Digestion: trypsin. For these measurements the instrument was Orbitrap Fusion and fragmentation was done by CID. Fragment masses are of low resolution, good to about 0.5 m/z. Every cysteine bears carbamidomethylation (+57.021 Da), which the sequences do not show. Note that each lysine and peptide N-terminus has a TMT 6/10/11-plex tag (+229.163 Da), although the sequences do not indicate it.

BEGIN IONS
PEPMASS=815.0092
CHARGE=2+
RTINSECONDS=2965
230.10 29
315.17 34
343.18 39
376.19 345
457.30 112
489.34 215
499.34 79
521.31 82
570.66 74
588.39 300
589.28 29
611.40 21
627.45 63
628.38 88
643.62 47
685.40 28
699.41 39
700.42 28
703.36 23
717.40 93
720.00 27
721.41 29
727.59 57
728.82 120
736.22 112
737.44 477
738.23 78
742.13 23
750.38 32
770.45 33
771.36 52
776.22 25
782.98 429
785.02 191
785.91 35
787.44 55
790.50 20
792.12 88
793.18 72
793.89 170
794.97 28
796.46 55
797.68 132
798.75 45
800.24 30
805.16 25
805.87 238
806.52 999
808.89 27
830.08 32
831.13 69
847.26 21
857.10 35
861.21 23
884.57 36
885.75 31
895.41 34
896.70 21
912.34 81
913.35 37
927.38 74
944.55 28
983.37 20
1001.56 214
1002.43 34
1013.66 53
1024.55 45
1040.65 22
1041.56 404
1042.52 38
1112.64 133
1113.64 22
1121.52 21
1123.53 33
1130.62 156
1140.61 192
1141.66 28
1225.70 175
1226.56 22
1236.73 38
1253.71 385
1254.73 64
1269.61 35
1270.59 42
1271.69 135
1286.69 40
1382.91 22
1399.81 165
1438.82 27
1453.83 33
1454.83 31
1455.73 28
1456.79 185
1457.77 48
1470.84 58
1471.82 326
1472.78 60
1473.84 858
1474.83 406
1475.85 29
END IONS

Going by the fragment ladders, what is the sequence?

The uncharged mass of the precursor at m/z 815.0092 (2+) is 1628.004 Da.

Starting from water plus a proton (19.018), the y series reads from the C-terminus:
y1 376.19: +357.17 = K(+229.16)
y2 489.34: +113.15 = L/I
y3 588.39: +99.05 = V
y4 717.40: +129.01 = E
y6 944.55: +227.15 = maybe A + R, or L/I + N, or Q + V; order not shown
y7 1001.56: +57.01 = G
y8 1130.62: +129.06 = E
y9 1286.69: +156.07 = R
Whole peptide (MH+) minus the last y ion: 342.32 = L/I with the terminal +229.16

Stepping through the b ions from the N-terminus, beginning from a proton (1.007):
b1 343.18: +342.17 = L/I with the terminal +229.16
b2 499.34: +156.16 = R
b3 628.38: +129.04 = E
b4 685.40: +57.02 = G
b(n) 1041.56: +356.16 = residues left unassigned
b(n) 1140.61: +99.05 = V
b(n) 1253.71: +113.10 = L/I
End of the b ladder to MH+ - H2O: 357.29 = K(+229.16)

Putting the steps together: LREG[227.15 Da]EVLK. This is not a full sequence. Leu and Ile weigh the same, so both are written L.

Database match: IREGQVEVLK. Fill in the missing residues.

QV weighs 227.127, for the gap of 227.15.
Calculated mass 1628.003 Da; observed 1628.004 Da.

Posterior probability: 99%
What each peak is: 315.17 [a1+] | 343.18 [b1+] | 376.19 [y1+] | 489.34 [y2+] | 499.34 [b2+] | 521.31 [b7++] | 588.39 [y3+] | 589.28 [y3+ isotope] | 611.40 [b3-NH3+] | 628.38 [b3+] | 685.40 [b4+] | 699.41 [y4-H2O+] | 717.40 [y4+] | 796.46 [b5-NH3+] | 805.87 [prec-H2O++] | 895.41 [b6-NH3+] | 944.55 [y6+] | 1001.56 [y7+] | 1002.43 [y7+ isotope] | 1024.55 [b7-NH3+] | 1041.56 [b7+] | 1042.52 [b7+ isotope] | 1112.64 [y8-H2O+ or a8+] | 1123.53 [b8-NH3+] | 1130.62 [y8+] | 1140.61 [b8+] | 1141.66 [b8+ isotope] | 1225.70 [a9+] | 1236.73 [b9-NH3+] | 1253.71 [b9+] | 1254.73 [b9+ isotope] | 1286.69 [y9+]